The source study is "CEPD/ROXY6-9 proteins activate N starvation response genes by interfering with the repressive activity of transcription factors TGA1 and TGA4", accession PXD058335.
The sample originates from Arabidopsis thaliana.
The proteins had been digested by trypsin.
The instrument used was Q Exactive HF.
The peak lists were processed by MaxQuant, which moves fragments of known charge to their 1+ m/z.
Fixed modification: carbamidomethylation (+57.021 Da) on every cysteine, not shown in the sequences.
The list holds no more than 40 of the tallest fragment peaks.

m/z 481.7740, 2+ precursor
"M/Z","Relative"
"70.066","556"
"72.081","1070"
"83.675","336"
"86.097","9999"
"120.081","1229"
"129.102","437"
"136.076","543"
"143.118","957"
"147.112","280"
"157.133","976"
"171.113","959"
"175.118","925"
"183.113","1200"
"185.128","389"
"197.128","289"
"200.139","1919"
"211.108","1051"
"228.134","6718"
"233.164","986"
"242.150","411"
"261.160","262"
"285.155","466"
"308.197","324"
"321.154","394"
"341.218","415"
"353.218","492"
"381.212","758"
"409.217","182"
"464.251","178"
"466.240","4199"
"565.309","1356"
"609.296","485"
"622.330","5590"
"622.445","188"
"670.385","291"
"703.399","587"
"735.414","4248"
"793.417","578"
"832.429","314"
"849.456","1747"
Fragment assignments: {"V immonium": 72.081, "L/I immonium": 86.097, "Y immonium": 136.076, "LG-CO internal": 143.118, "LG internal": 171.113, "y1": 175.118, "a2": 200.139, "b2-NH3": 211.108, "b2": 228.134, "NLG internal": 285.155, "y2-NH3": 321.154, "b3": 341.218, "b4-NH3": 381.212, "y3": 409.217, "y4": 466.240, "y5": 565.309, "y6": 622.330, "y7": 735.414, "y8-NH3": 832.429, "y8": 849.456}
Peptide call: LNLGVGAYR
How sure: 70%
Lower-ranked matches: INLGVGAYR, 25%
Measured neutral mass: 961.533 Da